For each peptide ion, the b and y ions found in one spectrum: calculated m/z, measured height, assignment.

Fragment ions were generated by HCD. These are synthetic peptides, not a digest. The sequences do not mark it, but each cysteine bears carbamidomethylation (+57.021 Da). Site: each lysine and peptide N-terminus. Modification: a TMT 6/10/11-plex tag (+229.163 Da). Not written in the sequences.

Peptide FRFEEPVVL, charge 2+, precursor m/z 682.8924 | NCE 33
132.102 (int. 5.0) y1
231.170 (int. 23.0) y2
405.229 (int. 9.0) b4++
427.292 (int. 5.0) y4
469.750 (int. 31.0) b5++
518.277 (int. 47.0) b6++
533.340 (int. 1.0) b2
567.811 (int. 100.0) b7++
617.345 (int. 79.0) b8++
809.451 (int. 3.0) b4
938.493 (int. 8.0) b5
1134.615 (int. 17.0) b7
1233.683 (int. 2.0) b8

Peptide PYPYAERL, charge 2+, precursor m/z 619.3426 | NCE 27
288.203 (int. 48.0) y2
490.286 (int. 74.0) b2
553.795 (int. 100.0) b7++
587.339 (int. 18.0) b3
748.399 (int. 44.0) y6
750.402 (int. 28.0) b4
821.440 (int. 24.0) b5
911.462 (int. 14.0) y7
950.482 (int. 37.0) b6

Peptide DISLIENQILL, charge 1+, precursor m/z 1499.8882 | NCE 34
345.197 (int. 26.0) b1
458.281 (int. 31.0) b2
545.313 (int. 55.0) b3
658.397 (int. 100.0) b4
771.481 (int. 71.0) b5
900.524 (int. 63.0) b6
1014.567 (int. 41.0) b7
1142.625 (int. 73.0) b8
1255.710 (int. 22.0) b9

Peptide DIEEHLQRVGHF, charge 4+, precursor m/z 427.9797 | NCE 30
166.086 (int. 85.0) y1
303.145 (int. 10.0) y2
308.172 (int. 2.0) y5++
331.851 (int. 51.0) y8+++
345.197 (int. 80.0) b1
360.167 (int. 8.0) y3
372.201 (int. 20.0) y6++
374.865 (int. 27.0) y9+++
417.561 (int. 14.0) b8+++
427.216 (int. 56.0) b5++
428.743 (int. 100.0) y7++
450.584 (int. 3.0) b9+++
455.574 (int. 15.0) y11+++
458.281 (int. 90.0) b2
469.591 (int. 29.0) b10+++
483.758 (int. 7.0) b6++
497.272 (int. 66.0) y8++
515.277 (int. 71.0) b11+++
547.788 (int. 4.0) b7++
561.794 (int. 20.0) y9++
587.324 (int. 81.0) b3
615.336 (int. 5.0) y5
625.838 (int. 6.0) b8++
626.315 (int. 11.0) y10++
675.372 (int. 4.0) b9++
682.857 (int. 3.0) y11++
703.883 (int. 41.0) b10++
716.366 (int. 41.0) b4
743.395 (int. 12.0) y6
853.425 (int. 3.0) b5
856.479 (int. 11.0) y7

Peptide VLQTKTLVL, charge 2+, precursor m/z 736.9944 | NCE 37
231.170 (int. 4.0) y2
329.239 (int. 45.0) b1
442.323 (int. 22.0) b2
514.847 (int. 23.0) b5++
565.371 (int. 55.0) b6++
570.381 (int. 16.0) b3
621.913 (int. 100.0) b7++
671.447 (int. 78.0) b8++
802.560 (int. 7.0) y5
903.608 (int. 11.0) y6
1031.666 (int. 10.0) y7
1144.750 (int. 20.0) y8

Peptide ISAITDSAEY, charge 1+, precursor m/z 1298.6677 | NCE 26
343.254 (int. 16.0) b1
430.286 (int. 10.0) b2
501.323 (int. 25.0) b3
614.407 (int. 54.0) b4
685.268 (int. 1.0) y6
715.455 (int. 25.0) b5
830.482 (int. 100.0) b6
917.514 (int. 37.0) b7
956.421 (int. 4.0) y9
988.551 (int. 45.0) b8
1117.594 (int. 86.0) b9

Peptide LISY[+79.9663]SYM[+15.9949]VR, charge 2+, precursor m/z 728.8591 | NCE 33
175.119 (int. 79.0) y1
274.187 (int. 36.0) y2
343.254 (int. 100.0) b1
421.223 (int. 5.0) y3
456.338 (int. 53.0) b2
543.370 (int. 14.0) b3
584.286 (int. 4.0) y4
786.400 (int. 11.0) b4
873.432 (int. 25.0) b5
1001.380 (int. 23.0) y7
1036.495 (int. 33.0) b6
1114.464 (int. 31.0) y8
1183.531 (int. 17.0) b7

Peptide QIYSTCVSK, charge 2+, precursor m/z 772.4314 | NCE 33
358.229 (int. 100.0) b1
376.276 (int. 36.0) y1
463.308 (int. 35.0) y2
471.313 (int. 72.0) b2
562.376 (int. 17.0) y3
634.376 (int. 38.0) b3
721.408 (int. 19.0) b4
722.407 (int. 29.0) y4
822.456 (int. 12.0) b5
823.455 (int. 31.0) y5
910.487 (int. 51.0) y6
982.487 (int. 13.0) b6
1073.550 (int. 56.0) y7
1081.555 (int. 14.0) b7
1168.587 (int. 10.0) b8
1186.634 (int. 53.0) y8

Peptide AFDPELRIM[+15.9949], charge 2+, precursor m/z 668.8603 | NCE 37
166.053 (int. 3.0) y1
279.137 (int. 2.0) y2
301.207 (int. 10.0) b1
448.276 (int. 7.0) b2
529.795 (int. 13.0) b7++
548.323 (int. 8.0) y4
563.303 (int. 100.0) b3
586.337 (int. 2.0) b8++
774.418 (int. 24.0) y6
789.398 (int. 25.0) b5
902.482 (int. 5.0) b6
1036.513 (int. 2.0) y8

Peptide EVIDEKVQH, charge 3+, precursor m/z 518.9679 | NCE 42
156.077 (int. 89.0) y1
284.135 (int. 3.0) y2
359.213 (int. 32.0) b1
383.204 (int. 1.0) y3
435.256 (int. 1.0) y5++
458.281 (int. 42.0) b2
571.365 (int. 16.0) b3
586.850 (int. 100.0) b6++
636.384 (int. 23.0) b7++
686.392 (int. 49.0) b4
700.414 (int. 12.0) b8++
740.462 (int. 1.0) y4
815.435 (int. 13.0) b5

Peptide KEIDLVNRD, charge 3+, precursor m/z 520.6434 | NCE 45
134.045 (int. 3.0) y1
290.146 (int. 5.0) y2
294.218 (int. 5.0) b1++
358.739 (int. 15.0) b2++
404.189 (int. 4.0) y3
415.281 (int. 8.0) b3++
472.794 (int. 100.0) b4++
503.257 (int. 4.0) y4
529.337 (int. 21.0) b5++
578.871 (int. 4.0) b6++
616.341 (int. 33.0) y5
635.892 (int. 4.0) b7++
731.368 (int. 7.0) y6
844.452 (int. 5.0) y7
944.582 (int. 4.0) b4
973.495 (int. 4.0) y8